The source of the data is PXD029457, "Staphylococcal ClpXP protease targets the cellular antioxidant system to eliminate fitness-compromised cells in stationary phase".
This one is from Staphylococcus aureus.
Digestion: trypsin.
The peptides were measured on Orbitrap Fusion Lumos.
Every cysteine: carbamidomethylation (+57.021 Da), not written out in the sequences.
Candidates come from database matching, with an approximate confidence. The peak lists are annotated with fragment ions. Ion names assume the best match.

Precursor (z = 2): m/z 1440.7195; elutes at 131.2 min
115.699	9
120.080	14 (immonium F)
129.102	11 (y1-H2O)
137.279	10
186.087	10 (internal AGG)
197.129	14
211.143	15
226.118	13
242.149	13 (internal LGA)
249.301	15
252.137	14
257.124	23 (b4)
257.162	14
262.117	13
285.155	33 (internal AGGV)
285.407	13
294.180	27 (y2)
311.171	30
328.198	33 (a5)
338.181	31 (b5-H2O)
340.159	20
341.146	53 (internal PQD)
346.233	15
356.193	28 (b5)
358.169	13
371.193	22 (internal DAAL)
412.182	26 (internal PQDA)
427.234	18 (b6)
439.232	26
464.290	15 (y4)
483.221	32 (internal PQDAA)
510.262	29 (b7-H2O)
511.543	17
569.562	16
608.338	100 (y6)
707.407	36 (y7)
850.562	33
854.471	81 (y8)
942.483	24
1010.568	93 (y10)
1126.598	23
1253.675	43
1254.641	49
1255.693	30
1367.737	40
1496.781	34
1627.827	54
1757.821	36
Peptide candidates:
1. AAGGVATPQDAALMMELGADGVFVGSGIFK: strong, 90%
Mods: none
Theoretical neutral mass: 2879.4198 Da
Intensity explained: 54%
Cleavages seen: 9 of 29
From protein: Pyridoxal 5'-phosphate synthase subunit PdxS (pdxS, P60797)
Location: 212-241
Taxon: Staphylococcus aureus
Observed mass: 2879.424 Da
Specificity: one end was not made by the enzyme